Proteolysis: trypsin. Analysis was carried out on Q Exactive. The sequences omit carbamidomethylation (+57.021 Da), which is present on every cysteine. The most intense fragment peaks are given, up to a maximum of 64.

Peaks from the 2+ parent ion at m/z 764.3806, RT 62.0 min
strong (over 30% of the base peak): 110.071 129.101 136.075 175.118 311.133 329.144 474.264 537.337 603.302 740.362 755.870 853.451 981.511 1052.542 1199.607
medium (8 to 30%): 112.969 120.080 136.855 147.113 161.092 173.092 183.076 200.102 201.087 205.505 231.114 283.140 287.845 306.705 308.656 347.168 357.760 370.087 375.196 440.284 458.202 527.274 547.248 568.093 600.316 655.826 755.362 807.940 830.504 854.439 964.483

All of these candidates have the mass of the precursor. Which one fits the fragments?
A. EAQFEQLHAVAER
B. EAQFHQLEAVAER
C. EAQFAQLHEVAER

C = EAQFAQLHEVAER.

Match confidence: secure, 99%
Peak labels:
* 175.12 = y1+
* 375.20 = y3+
* 474.26 = y4+
* 603.30 = y5+
* 740.36 = y6+
* 853.45 = y7+
* 981.51 = y8+
* 1052.54 = y9+
* 1199.61 = y10+
* 600.32 = y10++
* 201.09 = b2+
* 329.14 = b3+
* 547.25 = b5+
* 964.48 = y8-NH3+
* 655.83 = y11-NH3++
* 183.08 = b2-H2O+
* 311.13 = b3-H2O+
* 458.20 = b4-H2O+
* 173.09 = a2+
* 755.36 = precursor-H2O++
* 755.87 = precursor-NH3++
* 200.10 = int AQ
* 347.17 = int AQF
* 110.07 = H immonium
* 120.08 = F immonium